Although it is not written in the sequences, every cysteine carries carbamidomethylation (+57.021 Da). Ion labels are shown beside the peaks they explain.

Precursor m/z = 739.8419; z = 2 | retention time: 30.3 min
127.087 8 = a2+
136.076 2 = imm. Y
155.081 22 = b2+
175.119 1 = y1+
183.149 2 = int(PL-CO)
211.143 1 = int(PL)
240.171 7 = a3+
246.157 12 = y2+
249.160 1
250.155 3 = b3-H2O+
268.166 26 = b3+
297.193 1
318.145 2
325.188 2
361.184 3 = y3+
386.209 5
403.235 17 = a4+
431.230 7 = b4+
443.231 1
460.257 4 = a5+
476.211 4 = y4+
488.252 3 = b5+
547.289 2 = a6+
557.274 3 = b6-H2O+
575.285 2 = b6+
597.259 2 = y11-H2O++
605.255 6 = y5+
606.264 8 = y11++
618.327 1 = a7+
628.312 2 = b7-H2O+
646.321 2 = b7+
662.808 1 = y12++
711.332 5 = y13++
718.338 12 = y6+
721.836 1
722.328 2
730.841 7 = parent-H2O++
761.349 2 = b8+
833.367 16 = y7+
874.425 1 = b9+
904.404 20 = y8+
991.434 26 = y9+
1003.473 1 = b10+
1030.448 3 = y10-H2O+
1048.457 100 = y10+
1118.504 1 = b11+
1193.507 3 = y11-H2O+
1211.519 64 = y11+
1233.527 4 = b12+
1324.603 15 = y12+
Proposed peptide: GPLYGSADLEDDAR 99%
PTMs: none
Explained intensity: 96%
Backbone bonds with an ion: 13 of 13
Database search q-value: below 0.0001
Protein's organism: Ferrimicrobium acidiphilum
Measured neutral mass: 1477.669 Da

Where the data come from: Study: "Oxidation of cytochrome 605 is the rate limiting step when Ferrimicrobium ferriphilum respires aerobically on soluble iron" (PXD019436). The sample originates from Ferrimicrobium acidiphilum DSM 19497. Sample conditions: strain: DSM 19497; material: cells. Protein cleavage by trypsin. Instrument used: Orbitrap Fusion. Fragmentation used: HCD.